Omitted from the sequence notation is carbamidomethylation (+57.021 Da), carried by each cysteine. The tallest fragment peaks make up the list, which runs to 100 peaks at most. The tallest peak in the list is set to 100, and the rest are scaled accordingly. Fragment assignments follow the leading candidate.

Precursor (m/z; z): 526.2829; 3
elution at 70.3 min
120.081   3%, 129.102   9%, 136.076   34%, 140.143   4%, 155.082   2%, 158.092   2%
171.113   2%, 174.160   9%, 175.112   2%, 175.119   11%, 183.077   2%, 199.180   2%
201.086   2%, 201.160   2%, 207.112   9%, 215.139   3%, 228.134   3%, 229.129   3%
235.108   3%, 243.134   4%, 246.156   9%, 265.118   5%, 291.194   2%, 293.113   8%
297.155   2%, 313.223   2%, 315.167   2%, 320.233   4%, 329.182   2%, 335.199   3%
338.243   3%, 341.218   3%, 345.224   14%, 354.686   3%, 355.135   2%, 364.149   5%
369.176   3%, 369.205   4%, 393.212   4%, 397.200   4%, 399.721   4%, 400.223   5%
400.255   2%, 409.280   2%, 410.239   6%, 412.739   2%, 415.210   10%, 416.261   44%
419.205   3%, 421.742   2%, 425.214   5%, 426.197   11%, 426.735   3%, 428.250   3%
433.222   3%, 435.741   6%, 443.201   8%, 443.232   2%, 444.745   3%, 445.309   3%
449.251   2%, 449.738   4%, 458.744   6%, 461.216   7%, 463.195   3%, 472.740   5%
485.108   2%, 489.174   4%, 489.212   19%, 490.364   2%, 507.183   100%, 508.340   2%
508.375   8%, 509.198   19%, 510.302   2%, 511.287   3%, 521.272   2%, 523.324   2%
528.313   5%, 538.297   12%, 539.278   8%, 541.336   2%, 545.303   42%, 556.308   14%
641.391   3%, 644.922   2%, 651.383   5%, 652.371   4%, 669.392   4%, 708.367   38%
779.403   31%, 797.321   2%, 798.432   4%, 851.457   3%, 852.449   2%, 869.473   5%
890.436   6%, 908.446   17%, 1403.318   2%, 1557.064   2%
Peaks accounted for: 136.08 (imm Y), 158.09 (y1-NH3), 171.11 (LG internal), 175.12 (y1), 183.08 (EA-H2O internal), 201.09 (EA internal), 207.11 (AY-CO internal), 215.14 (IE-CO internal), 228.13 (LGG internal), 229.13 (y2-NH3), 235.11 (AY internal), 243.13 (IE internal), 246.16 (y2), 265.12 (YE-CO internal), 293.11 (YE internal), 315.17 (SLGG internal), 329.18 (b3), 341.22 (LGGL internal), 345.22 (y3), 354.69 (y6^2+), 364.15 (EAY internal), 369.18 (b4-NH3), 416.26 (y4), 425.21 (b5-H2O), 426.20 (b5-NH3), 528.31 (a6), 538.30 (b6-H2O), 539.28 (b6-NH3), 545.30 (y5), 556.31 (b6), 651.38 (b7-H2O), 652.37 (b7-NH3), 669.39 (b7), 708.37 (y6), 779.40 (y7), 798.43 (b8), 851.46 (b9-H2O), 852.45 (b9-NH3), 869.47 (b9), 890.44 (y8-H2O), 908.45 (y8)
Match: QSLGGLIEAYEAVAR - near certain
Modifications: none; Error: +0.8 ppm; Matched intensity: 54%; Cleavages seen: 10 of 14; Residues the ladder does not order: Q1-L3, G4-L6

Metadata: Protease used: trypsin. The measurements were made on Q Exactive HF.